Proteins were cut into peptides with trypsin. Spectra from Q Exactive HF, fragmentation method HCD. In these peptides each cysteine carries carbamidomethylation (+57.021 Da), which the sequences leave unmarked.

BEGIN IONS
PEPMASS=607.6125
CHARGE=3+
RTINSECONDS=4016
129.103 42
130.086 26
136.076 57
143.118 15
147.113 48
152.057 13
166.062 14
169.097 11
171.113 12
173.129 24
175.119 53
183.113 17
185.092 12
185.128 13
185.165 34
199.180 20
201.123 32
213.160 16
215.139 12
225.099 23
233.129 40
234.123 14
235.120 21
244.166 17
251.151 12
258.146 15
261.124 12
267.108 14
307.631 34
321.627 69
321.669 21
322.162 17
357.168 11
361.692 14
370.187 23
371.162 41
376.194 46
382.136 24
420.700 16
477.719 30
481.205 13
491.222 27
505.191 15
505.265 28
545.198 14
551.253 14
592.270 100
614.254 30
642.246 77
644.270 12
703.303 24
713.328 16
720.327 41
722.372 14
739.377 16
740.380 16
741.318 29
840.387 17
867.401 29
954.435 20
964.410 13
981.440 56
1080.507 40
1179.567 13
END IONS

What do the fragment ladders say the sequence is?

A precursor at m/z 607.6125 with charge 3+ means a neutral mass of 1819.816 Da.

y series, read from the C-terminus, starting from water plus a proton (19.018):
y1 175.119: +156.101 = R
y3 376.194: +201.075 = possibly N + S
y4 491.222: +115.028 = D
y5 592.270: +101.048 = T
y6 720.327: +128.057 = Q
y7 867.401: +147.074 = F
y8 981.440: +114.039 = N
y9 1080.507: +99.067 = V
y10 1179.567: +99.060 = V
Going from the last y ion to the whole peptide (MH+): 641.26 = a gap (residues unknown)

The b series goes from the N-terminus, and its starting value is a proton (1.007):
b2 261.124: +260.117 = possibly L/I + M(+15.99), or P + Y
b4 505.191: +244.067 = possibly D + E
b5 642.246: +137.055 = H
b6 741.318: +99.072 = V
b7 840.387: +99.069 = V
b8 954.435: +114.048 = N

Sequence with mass gaps: [gap 260.117][gap 244.067]HVVNFQTD[gap 201.075]R.

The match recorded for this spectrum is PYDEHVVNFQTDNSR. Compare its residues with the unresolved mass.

The gap of 260.117 is PY, calculated 260.116.
The gap of 244.067 is DE, calculated 244.070.
The gap of 201.075 is NS, calculated 201.075.
The whole peptide comes to 1819.813 Da, against 1819.816 measured.

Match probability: 99%
What each peak is:
136.076	Y immonium
175.119	y1
233.129	a2
261.124	b2
267.108	internal EH
321.627	b5++
371.162	b6++
376.194	y3
382.136	internal DEH
420.700	b7++
477.719	b8++
481.205	internal DEHV
491.222	y4
505.191	b4
545.198	internal YDEH
551.253	b9++
592.270	y5
614.254	a5
642.246	b5
703.303	y6-NH3
713.328	a6
720.327	y6
741.318	b6
840.387	b7
867.401	y7
954.435	b8
964.410	y8-NH3
981.440	y8
1080.507	y9
1179.567	y10